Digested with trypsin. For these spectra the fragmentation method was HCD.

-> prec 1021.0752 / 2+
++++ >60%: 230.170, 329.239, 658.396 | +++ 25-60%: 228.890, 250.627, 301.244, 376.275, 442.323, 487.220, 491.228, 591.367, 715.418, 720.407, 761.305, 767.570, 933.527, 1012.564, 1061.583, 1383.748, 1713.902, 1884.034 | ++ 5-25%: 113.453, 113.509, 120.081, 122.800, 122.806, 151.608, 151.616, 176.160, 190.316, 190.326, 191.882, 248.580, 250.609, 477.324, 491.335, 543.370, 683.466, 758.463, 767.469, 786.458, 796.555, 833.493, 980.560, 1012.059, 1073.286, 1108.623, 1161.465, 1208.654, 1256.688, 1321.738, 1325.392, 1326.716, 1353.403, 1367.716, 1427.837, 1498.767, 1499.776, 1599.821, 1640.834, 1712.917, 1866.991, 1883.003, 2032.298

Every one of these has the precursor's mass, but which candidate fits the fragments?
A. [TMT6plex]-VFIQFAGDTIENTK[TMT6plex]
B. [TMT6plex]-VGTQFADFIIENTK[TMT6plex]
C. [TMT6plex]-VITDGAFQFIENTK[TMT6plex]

(C)
b and y ions matched: 9 for A, 9 for B and 22 for C.

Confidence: almost certain
Annotated peaks: {"y1": 376.28, "y2": 477.32, "y3": 591.37, "y4": 720.41, "y5": 833.49, "y6": 980.56, "y7": 1108.62, "y9": 1326.72, "y10": 1383.75, "y11": 1498.77, "y12": 1599.82, "y13": 1712.92, "b1": 329.24, "b2": 442.32, "b3": 543.37, "b4": 658.40, "b5": 715.42, "b6": 786.46, "b7": 933.53, "b8": 1061.58, "b9": 1208.65, "b10": 1321.74, "a1": 301.24, "a6": 758.46, "precursor-H2O²⁺": 1012.06, "precursor-NH3²⁺": 1012.56, "imm. F": 120.08, "tag ion": 230.17, "y11 13C": 1499.78}